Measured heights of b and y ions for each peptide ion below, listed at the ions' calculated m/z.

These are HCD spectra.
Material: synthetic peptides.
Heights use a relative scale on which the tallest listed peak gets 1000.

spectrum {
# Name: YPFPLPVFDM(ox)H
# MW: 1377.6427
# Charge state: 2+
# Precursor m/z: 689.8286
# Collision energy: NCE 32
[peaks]
mass=1223.581, height=30 <b10>
mass=1215.587, height=20 <y10>
mass=1118.534, height=190 <y9>
mass=1076.545, height=90 <b9>
mass=971.466, height=730 <y8>
mass=874.413, height=90 <y7>
mass=814.450, height=40 <b7>
mass=761.329, height=1000 <y6>
mass=664.276, height=40 <y5>
mass=618.329, height=110 <b5>
mass=608.297, height=70 <y10 2+>
mass=565.208, height=200 <y4>
mass=559.771, height=130 <y9 2+>
mass=505.245, height=60 <b4>
mass=486.236, height=110 <y8 2+>
mass=437.710, height=20 <y7 2+>
mass=418.139, height=130 <y3>
mass=408.192, height=320 <b3>
mass=381.168, height=140 <y6 2+>
mass=303.112, height=220 <y2>
mass=261.123, height=800 <b2>
mass=156.077, height=290 <y1>
}

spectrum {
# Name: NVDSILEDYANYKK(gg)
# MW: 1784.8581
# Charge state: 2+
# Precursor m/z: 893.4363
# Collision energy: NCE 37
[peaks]
mass=1572.754, height=50 <y12>
mass=1457.727, height=60 <y11>
mass=1370.695, height=50 <y10>
mass=1257.611, height=370 <y9>
mass=1144.527, height=270 <y8>
mass=1015.484, height=230 <y7>
mass=900.457, height=230 <y6>
mass=737.394, height=200 <y5>
mass=666.357, height=370 <y4>
mass=552.314, height=540 <y3>
mass=529.262, height=60 <b5>
mass=416.178, height=400 <b4>
mass=389.251, height=930 <y2>
mass=329.146, height=320 <b3>
mass=261.156, height=420 <y1>
mass=214.119, height=1000 <b2>
}

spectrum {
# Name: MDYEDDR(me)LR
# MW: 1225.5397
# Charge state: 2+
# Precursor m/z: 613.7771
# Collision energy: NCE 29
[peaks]
mass=1052.435, height=30 <b8>
mass=939.351, height=30 <b7>
mass=769.234, height=30 <b6>
mass=654.208, height=20 <b5>
mass=573.347, height=30 <y4>
mass=548.257, height=50 <y8 2+>
mass=490.743, height=1000 <y7 2+>
mass=458.320, height=90 <y3>
mass=410.138, height=30 <b3>
mass=409.212, height=20 <y6 2+>
mass=344.690, height=70 <y5 2+>
mass=288.203, height=20 <y2>
mass=287.177, height=200 <y4 2+>
mass=247.075, height=60 <b2>
mass=175.119, height=70 <y1>
}

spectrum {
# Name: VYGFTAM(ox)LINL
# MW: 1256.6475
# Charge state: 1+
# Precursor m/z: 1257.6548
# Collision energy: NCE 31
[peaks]
mass=1012.517, height=220 <b9>
mass=899.433, height=760 <b8>
mass=786.349, height=1000 <b7>
mass=639.314, height=600 <b6>
mass=568.277, height=200 <b5>
mass=359.229, height=110 <y3>
mass=320.160, height=440 <b3>
mass=263.139, height=220 <b2>
mass=246.145, height=220 <y2>
}

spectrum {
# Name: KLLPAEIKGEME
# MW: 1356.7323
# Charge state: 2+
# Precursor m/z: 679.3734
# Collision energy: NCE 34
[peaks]
mass=1229.645, height=48 <y11>
mass=1116.561, height=194 <y10>
mass=1079.646, height=32 <b10>
mass=1003.477, height=1000 <y9>
mass=906.424, height=129 <y8>
mass=893.582, height=32 <b8>
mass=835.387, height=113 <y7>
mass=765.487, height=81 <b7>
mass=706.344, height=258 <y6>
mass=652.403, height=161 <b6>
mass=605.847, height=32 <b11 2+>
mass=593.260, height=645 <y5>
mass=558.784, height=113 <y10 2+>
mass=540.327, height=97 <b10 2+>
mass=523.360, height=32 <b5>
mass=502.242, height=419 <y9 2+>
mass=465.165, height=16 <y4>
mass=355.270, height=919 <b3>
mass=279.101, height=242 <y2>
mass=242.186, height=371 <b2>
mass=148.060, height=242 <y1>
}

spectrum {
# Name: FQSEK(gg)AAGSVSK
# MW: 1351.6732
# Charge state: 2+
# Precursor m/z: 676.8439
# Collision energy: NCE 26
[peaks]
mass=1206.575, height=50 <b11>
mass=1119.543, height=70 <b10>
mass=1077.553, height=1000 <y10>
mass=1020.474, height=50 <b9>
mass=990.521, height=140 <y9>
mass=933.442, height=40 <b8>
mass=876.421, height=100 <b7>
mass=861.479, height=160 <y8>
mass=805.384, height=70 <b6>
mass=734.347, height=90 <b5>
mass=619.341, height=200 <y7>
mass=603.310, height=110 <y11 2+>
mass=548.304, height=140 <y6>
mass=539.280, height=250 <y10 2+>
mass=492.209, height=30 <b4>
mass=477.267, height=170 <y5>
mass=363.166, height=80 <b3>
mass=276.134, height=440 <b2>
mass=234.145, height=120 <y2>
mass=147.113, height=70 <y1>
}

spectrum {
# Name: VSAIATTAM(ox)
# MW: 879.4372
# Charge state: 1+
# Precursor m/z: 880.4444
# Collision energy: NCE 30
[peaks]
mass=510.223, height=530 <y5>
mass=442.266, height=480 <b5>
mass=439.186, height=830 <y4>
mass=371.229, height=270 <b4>
mass=338.138, height=610 <y3>
mass=258.145, height=420 <b3>
mass=237.090, height=1000 <y2>
mass=166.053, height=1000 <y1>
}

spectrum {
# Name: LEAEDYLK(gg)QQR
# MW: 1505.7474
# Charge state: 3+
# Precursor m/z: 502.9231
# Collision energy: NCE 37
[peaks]
mass=1193.591, height=80 <y8>
mass=1064.548, height=310 <y7>
mass=949.521, height=280 <y6>
mass=786.458, height=490 <y5>
mass=673.374, height=1000 <y4>
mass=558.241, height=70 <b5>
mass=431.236, height=660 <y3>
mass=393.733, height=50 <y5 2+>
mass=337.191, height=30 <y4 2+>
mass=314.171, height=50 <b3>
mass=303.178, height=290 <y2>
mass=243.134, height=270 <b2>
mass=175.119, height=270 <y1>
}

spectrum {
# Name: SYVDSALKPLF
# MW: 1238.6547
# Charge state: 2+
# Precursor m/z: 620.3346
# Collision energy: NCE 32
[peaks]
mass=1074.583, height=41 <b10>
mass=989.567, height=224 <y9>
mass=961.499, height=20 <b9>
mass=890.498, height=326 <y8>
mass=775.471, height=184 <y7>
mass=736.351, height=41 <b7>
mass=688.439, height=102 <y6>
mass=623.267, height=41 <b6>
mass=617.402, height=143 <y5>
mass=504.318, height=306 <y4>
mass=465.198, height=61 <b4>
mass=376.223, height=449 <y3>
mass=350.171, height=82 <b3>
mass=279.170, height=61 <y2>
mass=251.103, height=1000 <b2>
mass=166.086, height=224 <y1>
}

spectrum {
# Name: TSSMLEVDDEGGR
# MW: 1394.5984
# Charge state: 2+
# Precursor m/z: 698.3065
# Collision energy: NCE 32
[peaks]
mass=1207.526, height=210 <y11>
mass=1120.494, height=180 <y10>
mass=989.453, height=740 <y9>
mass=876.369, height=1000 <y8>
mass=747.327, height=710 <y7>
mass=648.258, height=390 <y6>
mass=533.231, height=330 <y5>
mass=520.244, height=20 <b5>
mass=418.204, height=280 <y4>
mass=407.159, height=70 <b4>
mass=289.162, height=130 <y3>
mass=276.119, height=160 <b3>
mass=189.087, height=140 <b2>
mass=175.119, height=200 <y1>
}

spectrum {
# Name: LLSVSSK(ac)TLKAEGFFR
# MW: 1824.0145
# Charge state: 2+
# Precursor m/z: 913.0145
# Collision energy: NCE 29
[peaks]
mass=1412.753, height=1000 <y12>
mass=1325.721, height=380 <y11>
mass=1238.689, height=370 <y10>
mass=1068.584, height=800 <y9>
mass=967.536, height=430 <y8>
mass=856.473, height=140 <y15 2+>
mass=854.452, height=680 <y7>
mass=799.930, height=970 <y14 2+>
mass=756.414, height=480 <y13 2+>
mass=726.357, height=890 <y6>
mass=706.880, height=690 <y12 2+>
mass=663.364, height=170 <y11 2+>
mass=655.320, height=290 <y5>
mass=526.277, height=410 <y4>
mass=314.207, height=610 <b3>
mass=227.175, height=590 <b2>
mass=175.119, height=350 <y1>
}

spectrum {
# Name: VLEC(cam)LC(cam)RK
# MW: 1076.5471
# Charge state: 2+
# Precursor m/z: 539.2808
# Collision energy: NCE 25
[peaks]
mass=978.486, height=100 <y7>
mass=931.449, height=80 <b7>
mass=865.402, height=1000 <y6>
mass=736.359, height=420 <y5>
mass=576.329, height=170 <y4>
mass=502.233, height=50 <b4>
mass=489.747, height=810 <y7 2+>
mass=466.228, height=30 <b7 2+>
mass=463.245, height=180 <y3>
mass=433.205, height=640 <y6 2+>
mass=368.683, height=120 <y5 2+>
mass=342.202, height=90 <b3>
mass=303.214, height=50 <y2>
mass=213.160, height=460 <b2>
mass=147.113, height=60 <y1>
}

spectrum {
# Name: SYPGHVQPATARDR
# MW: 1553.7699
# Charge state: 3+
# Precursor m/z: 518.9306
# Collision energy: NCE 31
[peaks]
mass=786.422, height=32 <y7>
mass=652.845, height=1000 <y12 2+>
mass=604.318, height=242 <y11 2+>
mass=575.807, height=129 <y10 2+>
mass=507.278, height=242 <y9 2+>
mass=457.744, height=97 <y8 2+>
mass=393.714, height=48 <y7 2+>
mass=251.103, height=65 <b2>
mass=175.119, height=97 <y1>
}